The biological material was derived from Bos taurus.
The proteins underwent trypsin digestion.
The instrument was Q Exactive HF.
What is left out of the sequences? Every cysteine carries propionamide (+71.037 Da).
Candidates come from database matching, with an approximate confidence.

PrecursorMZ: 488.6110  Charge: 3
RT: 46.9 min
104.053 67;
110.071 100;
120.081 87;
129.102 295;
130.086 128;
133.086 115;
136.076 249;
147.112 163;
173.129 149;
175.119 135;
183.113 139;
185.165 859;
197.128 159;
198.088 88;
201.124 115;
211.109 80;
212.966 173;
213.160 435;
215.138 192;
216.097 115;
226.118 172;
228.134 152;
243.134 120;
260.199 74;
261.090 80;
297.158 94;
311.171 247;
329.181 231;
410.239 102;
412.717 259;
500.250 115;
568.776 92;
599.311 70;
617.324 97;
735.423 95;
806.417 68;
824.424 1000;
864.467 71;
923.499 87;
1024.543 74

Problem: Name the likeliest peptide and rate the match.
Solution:
1. IVINTVPQVHSEK | 0.99

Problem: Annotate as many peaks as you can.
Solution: imm H = 110.071, y1-18 = 129.102, y1-17 = 130.086, y1 = 147.112, int. TV-28 = 173.129, int. TV-18 = 183.113, a2 = 185.165, int. VP = 197.128, int. NT-18 = 198.088, int. TV = 201.124, b2 = 213.160, int. NT = 216.097, int. PQ = 226.118, int. IN = 228.134, int. INT-18 = 311.171, int. INT = 329.181, y7(2+) = 412.717, y4 = 500.250, y5 = 599.311, y11-18(2+) = 617.324, y7-18 = 806.417, y7 = 824.424, y8 = 923.499, y9 = 1024.543

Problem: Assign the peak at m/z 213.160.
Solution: At m/z 213.160: b2, corresponding to the first 2 residues (IV), charge 1+.